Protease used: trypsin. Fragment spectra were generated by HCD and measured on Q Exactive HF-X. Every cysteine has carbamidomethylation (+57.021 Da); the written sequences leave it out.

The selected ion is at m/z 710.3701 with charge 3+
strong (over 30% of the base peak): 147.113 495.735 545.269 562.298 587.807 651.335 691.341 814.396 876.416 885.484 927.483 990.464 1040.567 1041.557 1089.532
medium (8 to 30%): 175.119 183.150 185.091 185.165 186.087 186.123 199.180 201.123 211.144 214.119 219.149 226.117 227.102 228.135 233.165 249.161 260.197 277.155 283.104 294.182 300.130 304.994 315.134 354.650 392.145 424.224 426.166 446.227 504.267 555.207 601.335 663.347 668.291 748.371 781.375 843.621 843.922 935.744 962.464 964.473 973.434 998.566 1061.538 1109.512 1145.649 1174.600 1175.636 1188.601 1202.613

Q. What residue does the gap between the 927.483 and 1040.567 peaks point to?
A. gap=113.084; residue=leucine or isoleucine (L/I); residue mass=113.084

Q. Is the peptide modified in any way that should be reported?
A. No, there is none to report.

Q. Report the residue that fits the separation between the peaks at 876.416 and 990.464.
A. The step is 114.048; asparagine (N) has residue mass 114.043 and matches it.

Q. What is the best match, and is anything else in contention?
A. RYEIEGQNVILYFDEIK, 99%

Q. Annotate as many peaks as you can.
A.
* 147.113 = y1+
* 186.087 = int. GQ
* 186.123 = int. NV-CO
* 214.119 = int. NV
* 249.161 = int. LY-CO
* 260.197 = y2+
* 277.155 = int. LY
* 300.130 = int. GQN
* 392.145 = int. FDE
* 424.224 = int. LYF
* 426.166 = int. YFD
* 495.735 = b8++
* 504.267 = y4+
* 545.269 = b9++
* 555.207 = int. YFDE
* 562.298 = b4+
* 651.335 = y5+
* 663.347 = a5+
* 691.341 = b5+
* 814.396 = y6+
* 876.416 = b7+
* 927.483 = y7+
* 962.464 = a8+
* 973.434 = b8-NH3+
* 990.464 = b8+
* 1040.567 = y8+
* 1061.538 = a9+
* 1089.532 = b9+
* 1202.613 = b10+

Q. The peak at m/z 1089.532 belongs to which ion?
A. m/z 1089.532 is labelled b9+, which refers to the first 9 residues (RYEIEGQNV), charge 1+.

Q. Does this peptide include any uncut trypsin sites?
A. It contains 1, located after R1.

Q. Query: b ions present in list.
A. b4, b5, b7, b8, b9 and b10.